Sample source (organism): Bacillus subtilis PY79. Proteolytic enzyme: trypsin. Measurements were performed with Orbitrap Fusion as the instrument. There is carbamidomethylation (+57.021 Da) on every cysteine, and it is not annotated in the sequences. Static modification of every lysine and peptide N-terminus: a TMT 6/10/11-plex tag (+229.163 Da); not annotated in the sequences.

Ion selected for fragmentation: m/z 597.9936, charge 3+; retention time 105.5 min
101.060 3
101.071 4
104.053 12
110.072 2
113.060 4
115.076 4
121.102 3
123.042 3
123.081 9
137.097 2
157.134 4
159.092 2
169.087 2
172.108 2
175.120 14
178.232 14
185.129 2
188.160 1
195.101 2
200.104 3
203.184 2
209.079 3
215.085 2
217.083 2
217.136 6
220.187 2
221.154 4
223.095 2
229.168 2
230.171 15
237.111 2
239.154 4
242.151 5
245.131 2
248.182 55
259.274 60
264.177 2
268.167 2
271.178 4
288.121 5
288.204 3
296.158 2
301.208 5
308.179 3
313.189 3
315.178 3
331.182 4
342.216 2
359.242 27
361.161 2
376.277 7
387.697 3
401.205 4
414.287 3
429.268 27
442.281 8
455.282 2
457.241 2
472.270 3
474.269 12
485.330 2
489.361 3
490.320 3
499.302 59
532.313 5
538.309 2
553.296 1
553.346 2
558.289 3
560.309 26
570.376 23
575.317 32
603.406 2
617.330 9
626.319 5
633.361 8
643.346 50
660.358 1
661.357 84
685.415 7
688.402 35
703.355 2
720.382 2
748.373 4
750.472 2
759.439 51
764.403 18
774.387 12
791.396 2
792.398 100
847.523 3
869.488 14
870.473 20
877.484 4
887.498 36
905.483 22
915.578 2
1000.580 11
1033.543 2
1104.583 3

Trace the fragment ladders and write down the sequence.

Neutral precursor mass: 1790.959 Da, from m/z 597.9936 at charge 3+.

y ladder as read from the C-terminus, with water plus a proton (19.018) as the base:
y1 175.120: +156.102 = R
y2 288.204: +113.084 = L/I
y3 359.242: +71.038 = A
y4 474.269: +115.027 = D
y5 575.317: +101.048 = T
y6 688.402: +113.085 = L/I
y7 759.439: +71.037 = A
y8 887.498: +128.059 = Q
y9 1000.580: +113.082 = L/I
From the last y ion up to MH+: 791.39 = a stretch of undetermined residues

b ions: N-terminus first, starting mass one proton (1.007):
b1 301.208: +300.201 = A with the terminal +229.16
b2 429.268: +128.060 = Q
b3 560.309: +131.041 = M
b4 661.357: +101.048 = T
b5 792.398: +131.041 = M
b6 905.483: +113.085 = L/I
b7 1033.543: +128.060 = Q
b8 1104.583: +71.040 = A

Match: AQMTMIQAITDALR, calculated mass 1790.959 Da. The steps do not tell L from I, so the letters chosen there are not shown by the ladders.

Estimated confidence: firm
Explained peaks: {"imm(Q)": 101.071, "imm(M)": 104.053, "AI-CO internal": 157.134, "QA-CO internal": 172.108, "y1": 175.120, "AI internal": 185.129, "QA internal": 200.104, "TD internal": 217.083, "MI-CO internal": 217.136, "whole tag": 230.171, "IQ internal": 242.151, "MI internal": 245.131, "y2-NH3": 271.178, "TDA internal": 288.121, "y2": 288.204, "b1": 301.208, "IQA internal": 313.189, "y3-NH3": 342.216, "y3": 359.242, "AITD internal": 401.205, "b2": 429.268, "y4-NH3": 457.241, "y4": 474.269, "a3": 532.313, "y5-NH3": 558.289, "b3": 560.309, "y5": 575.317, "a4": 633.361, "b4-H2O": 643.346, "b4": 661.357, "y6": 688.402, "y7": 759.439, "a5": 764.403, "b5-H2O": 774.387, "b5": 792.398, "y8-H2O": 869.488, "y8-NH3": 870.473, "a6": 877.484, "y8": 887.498, "b6": 905.483, "y9": 1000.580, "b7": 1033.543, "b8": 1104.583}